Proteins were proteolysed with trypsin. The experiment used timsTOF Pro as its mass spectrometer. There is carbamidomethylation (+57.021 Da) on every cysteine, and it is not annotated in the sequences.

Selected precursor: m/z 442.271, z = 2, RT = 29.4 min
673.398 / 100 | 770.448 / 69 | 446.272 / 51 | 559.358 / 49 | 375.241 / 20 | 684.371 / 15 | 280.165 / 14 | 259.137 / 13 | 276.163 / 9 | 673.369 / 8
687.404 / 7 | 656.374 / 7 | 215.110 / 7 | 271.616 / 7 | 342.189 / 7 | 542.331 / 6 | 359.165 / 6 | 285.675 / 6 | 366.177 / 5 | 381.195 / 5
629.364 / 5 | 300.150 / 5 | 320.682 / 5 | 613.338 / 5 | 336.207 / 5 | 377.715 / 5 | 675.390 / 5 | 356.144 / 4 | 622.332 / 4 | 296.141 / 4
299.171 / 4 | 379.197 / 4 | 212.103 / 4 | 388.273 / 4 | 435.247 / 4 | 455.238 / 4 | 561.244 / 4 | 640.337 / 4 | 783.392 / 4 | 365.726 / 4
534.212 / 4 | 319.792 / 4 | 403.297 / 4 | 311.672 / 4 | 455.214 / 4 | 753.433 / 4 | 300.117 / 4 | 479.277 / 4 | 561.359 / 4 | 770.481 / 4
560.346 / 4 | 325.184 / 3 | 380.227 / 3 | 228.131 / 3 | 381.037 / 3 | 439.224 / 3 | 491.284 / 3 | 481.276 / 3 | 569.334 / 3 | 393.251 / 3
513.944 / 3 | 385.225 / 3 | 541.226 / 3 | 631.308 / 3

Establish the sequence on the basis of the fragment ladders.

Precursor m/z = 442.271, charge = 2+, neutral mass = 882.527 Da.

y-ion ladder, read starting at the C-terminus, from H2O plus a proton (19.018):
y2 276.163: +257.145 = a gap that could be E + K, or R + T
y3 375.241: +99.078 = V
y4 446.272: +71.031 = A
y5 559.358: +113.086 = L/I
y6 673.398: +114.040 = N
y7 770.448: +97.050 = P
From the last y ion to the intact peptide (MH+): 113.09 = L/I

Sequence with mass gaps: LPNLAV[257.145]. Leu and Ile weigh the same, so both are written L.

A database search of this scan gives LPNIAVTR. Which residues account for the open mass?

257.145 Da is TR, whose residues add up to 257.149.
The whole peptide comes to 882.529 Da, against 882.527 measured.

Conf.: very strong
Fragment assignments: PN internal 212.103, y2-17 259.137, y2 276.163, NIA internal 299.171, b3 325.184, y3 375.241, y4 446.272, y5-17 542.331, y5 559.358, y6-17 656.374, y6 673.398, y7-17 753.433, y7 770.448